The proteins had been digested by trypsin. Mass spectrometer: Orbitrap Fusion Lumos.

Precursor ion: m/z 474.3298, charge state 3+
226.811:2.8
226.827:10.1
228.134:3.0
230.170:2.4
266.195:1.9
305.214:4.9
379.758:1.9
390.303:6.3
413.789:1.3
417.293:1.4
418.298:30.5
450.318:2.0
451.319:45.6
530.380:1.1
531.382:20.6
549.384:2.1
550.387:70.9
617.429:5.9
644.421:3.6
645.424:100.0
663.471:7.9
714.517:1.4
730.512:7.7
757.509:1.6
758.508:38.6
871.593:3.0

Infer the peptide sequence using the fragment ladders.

Precursor neutral mass is 1419.968 Da (m/z 474.3298, charge state 3+).

Start at 19.018 (water plus a proton) and follow the y series from the C-terminus:
y1 451.319: +432.301 = K(+304.21)
y2 550.387: +99.068 = V
y3 663.471: +113.084 = L/I
Beyond the last y ion, up to the whole peptide (MH+): 757.50 = an unresolved gap

The b ions, taken from the N-terminus, build up from a proton (1.007):
b1 418.298: +417.291 = L/I with the terminal +304.21
b2 531.382: +113.084 = L/I
b3 645.424: +114.042 = N
b4 758.508: +113.084 = L/I
b5 871.593: +113.085 = L/I
Taking water and the last b ion from MH+ leaves 531.37 = tentatively K(+304.21) + V, order unknown

Match = (tmtpro)-ILNLIVK(tmtpro), mass (calc.) = 1419.967 Da. These steps cannot tell L from I.

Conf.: 99%
Marked peaks: 228.134 internal LN; 305.214 cleaved tag; 390.303 a1; 418.298 b1; 451.319 y1; 531.382 b2; 550.387 y2; 617.429 a3; 645.424 b3; 663.471 y3; 730.512 a4; 758.508 b4; 871.593 b5